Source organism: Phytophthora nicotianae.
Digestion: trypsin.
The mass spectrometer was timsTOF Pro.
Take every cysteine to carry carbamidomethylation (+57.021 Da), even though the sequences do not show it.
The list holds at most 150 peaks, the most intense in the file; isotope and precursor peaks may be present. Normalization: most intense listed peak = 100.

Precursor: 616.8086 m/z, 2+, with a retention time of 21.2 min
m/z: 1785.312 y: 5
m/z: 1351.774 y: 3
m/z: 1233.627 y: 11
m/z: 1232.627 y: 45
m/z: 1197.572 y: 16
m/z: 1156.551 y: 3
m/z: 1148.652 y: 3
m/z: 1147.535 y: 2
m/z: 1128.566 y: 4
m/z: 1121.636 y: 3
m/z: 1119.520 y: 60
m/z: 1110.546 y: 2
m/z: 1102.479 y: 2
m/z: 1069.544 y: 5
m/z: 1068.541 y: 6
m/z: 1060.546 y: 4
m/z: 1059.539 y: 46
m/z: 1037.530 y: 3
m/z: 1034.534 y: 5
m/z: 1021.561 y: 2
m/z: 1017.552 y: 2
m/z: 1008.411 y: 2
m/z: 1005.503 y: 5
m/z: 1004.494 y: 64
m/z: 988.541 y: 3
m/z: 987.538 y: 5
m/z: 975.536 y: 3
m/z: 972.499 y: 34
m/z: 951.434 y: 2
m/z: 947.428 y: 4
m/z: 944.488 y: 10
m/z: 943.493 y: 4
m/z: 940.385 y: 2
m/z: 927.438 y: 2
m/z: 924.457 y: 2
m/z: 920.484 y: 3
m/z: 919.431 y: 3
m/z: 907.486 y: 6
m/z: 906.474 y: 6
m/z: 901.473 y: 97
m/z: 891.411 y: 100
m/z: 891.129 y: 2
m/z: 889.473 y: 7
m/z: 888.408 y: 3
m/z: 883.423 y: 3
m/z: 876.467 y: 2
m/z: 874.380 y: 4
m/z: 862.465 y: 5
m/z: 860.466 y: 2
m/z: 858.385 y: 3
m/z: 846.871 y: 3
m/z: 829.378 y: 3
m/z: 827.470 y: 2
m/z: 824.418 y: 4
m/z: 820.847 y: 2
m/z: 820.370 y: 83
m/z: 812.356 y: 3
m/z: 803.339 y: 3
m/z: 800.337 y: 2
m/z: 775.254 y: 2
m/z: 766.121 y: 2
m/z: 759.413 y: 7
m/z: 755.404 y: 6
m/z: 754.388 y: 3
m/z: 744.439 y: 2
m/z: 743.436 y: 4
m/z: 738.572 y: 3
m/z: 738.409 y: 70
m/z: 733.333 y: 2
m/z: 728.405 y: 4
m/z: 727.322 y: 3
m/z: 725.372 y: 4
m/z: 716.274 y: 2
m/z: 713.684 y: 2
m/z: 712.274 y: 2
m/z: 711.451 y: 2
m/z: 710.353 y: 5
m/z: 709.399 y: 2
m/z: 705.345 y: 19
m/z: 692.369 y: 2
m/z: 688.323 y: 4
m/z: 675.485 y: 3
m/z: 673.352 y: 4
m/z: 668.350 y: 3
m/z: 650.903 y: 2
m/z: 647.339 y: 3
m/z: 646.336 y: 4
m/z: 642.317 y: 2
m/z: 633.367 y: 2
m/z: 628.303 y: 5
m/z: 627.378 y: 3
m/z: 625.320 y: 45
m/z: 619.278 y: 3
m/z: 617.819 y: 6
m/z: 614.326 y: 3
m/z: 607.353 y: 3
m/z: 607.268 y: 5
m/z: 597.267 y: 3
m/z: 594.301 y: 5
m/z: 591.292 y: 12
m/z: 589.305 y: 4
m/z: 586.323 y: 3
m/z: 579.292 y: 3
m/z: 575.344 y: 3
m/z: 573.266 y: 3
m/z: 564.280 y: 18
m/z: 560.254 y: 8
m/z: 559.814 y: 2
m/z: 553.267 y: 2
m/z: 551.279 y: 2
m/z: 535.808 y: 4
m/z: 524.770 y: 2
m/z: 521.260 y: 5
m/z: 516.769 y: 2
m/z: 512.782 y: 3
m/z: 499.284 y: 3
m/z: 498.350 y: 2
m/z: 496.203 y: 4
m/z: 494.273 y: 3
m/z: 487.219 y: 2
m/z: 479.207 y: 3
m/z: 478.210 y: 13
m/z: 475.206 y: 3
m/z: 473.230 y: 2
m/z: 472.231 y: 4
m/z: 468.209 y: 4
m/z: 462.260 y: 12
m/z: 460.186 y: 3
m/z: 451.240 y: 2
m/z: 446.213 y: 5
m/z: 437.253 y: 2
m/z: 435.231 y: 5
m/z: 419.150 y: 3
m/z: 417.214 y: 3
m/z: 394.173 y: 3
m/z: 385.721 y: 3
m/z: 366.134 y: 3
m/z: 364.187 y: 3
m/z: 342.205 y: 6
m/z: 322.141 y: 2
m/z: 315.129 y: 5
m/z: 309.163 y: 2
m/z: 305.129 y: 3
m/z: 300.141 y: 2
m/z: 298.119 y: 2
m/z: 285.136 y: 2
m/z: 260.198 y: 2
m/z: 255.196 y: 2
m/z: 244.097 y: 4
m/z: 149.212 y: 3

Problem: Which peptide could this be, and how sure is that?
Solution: IDLADNIDSEK [0.99]

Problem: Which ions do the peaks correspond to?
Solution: 478.210 is y4, 591.292 is y5, 705.345 is y6, 820.370 is y7, 891.411 is y8, 446.213 is y8(2+), 1004.494 is y9, 1119.520 is y10, 560.254 is y10(2+), 342.205 is b3, 642.317 is b6, 755.404 is b7, 688.323 is y6-17, 803.339 is y7-17, 874.380 is y8-17, 1102.479 is y10-17, 1005.503 is y9+i

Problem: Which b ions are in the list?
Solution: b3, b6 and b7.

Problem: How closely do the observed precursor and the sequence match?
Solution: Taking 616.8039 as the calculated m/z, the error equals +7.6 ppm.

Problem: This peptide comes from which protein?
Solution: Uncharacterized protein (L914_15056, W2MR06), residues 199 to 209; the same sequence is also encoded elsewhere (other genes: 1).

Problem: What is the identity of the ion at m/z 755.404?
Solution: m/z 755.404 is due to b7, that is, the first 7 residues (IDLADNI), charge 1+.